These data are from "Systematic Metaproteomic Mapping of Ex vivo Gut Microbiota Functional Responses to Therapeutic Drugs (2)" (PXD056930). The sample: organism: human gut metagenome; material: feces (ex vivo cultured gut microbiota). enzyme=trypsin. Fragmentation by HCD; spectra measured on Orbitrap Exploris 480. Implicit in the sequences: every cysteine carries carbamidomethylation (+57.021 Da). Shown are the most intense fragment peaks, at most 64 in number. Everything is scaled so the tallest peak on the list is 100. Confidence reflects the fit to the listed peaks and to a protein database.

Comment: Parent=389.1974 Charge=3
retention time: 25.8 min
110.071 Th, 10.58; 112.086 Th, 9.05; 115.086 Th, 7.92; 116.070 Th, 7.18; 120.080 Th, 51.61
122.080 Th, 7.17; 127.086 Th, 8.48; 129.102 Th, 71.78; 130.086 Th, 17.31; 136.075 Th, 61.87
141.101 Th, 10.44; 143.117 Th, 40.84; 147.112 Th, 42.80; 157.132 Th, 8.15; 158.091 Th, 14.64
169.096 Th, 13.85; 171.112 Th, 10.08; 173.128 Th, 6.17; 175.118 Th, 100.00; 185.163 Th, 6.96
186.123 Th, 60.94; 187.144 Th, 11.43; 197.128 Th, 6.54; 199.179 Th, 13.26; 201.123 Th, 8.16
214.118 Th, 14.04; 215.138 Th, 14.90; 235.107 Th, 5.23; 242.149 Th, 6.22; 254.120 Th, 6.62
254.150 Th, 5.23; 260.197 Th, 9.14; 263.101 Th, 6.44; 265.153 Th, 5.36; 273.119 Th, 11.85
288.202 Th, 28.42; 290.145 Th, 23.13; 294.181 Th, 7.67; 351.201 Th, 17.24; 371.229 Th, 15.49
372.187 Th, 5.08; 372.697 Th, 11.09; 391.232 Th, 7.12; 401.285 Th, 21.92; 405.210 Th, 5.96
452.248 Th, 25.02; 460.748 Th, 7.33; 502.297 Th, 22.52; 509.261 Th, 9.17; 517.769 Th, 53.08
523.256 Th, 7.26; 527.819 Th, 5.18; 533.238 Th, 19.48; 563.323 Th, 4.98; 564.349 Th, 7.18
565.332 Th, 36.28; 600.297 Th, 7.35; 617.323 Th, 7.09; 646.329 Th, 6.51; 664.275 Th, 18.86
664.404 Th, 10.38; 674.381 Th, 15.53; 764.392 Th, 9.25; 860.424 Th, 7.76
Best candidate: MNRFDLVDR (99%)
Chemical formula: C49H80N16O15S
Calculated mass: 1164.5710 Da
Precursor mass error: -0.5 ppm
Bond coverage: 7 of 8
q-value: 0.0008
Ions assigned: [(112.086, "R-NH3 immonium"), (120.080, "F immonium"), (158.091, "y1-NH3+"), (175.118, "y1+"), (273.119, "y2-NH3+"), (290.145, "y2+"), (372.187, "y3-NH3+"), (460.748, "y7++"), (502.297, "y4+"), (509.261, "y8-NH3++"), (517.769, "y8++"), (600.297, "y5-NH3+"), (617.323, "y5+"), (664.275, "b5+"), (764.392, "y6+")]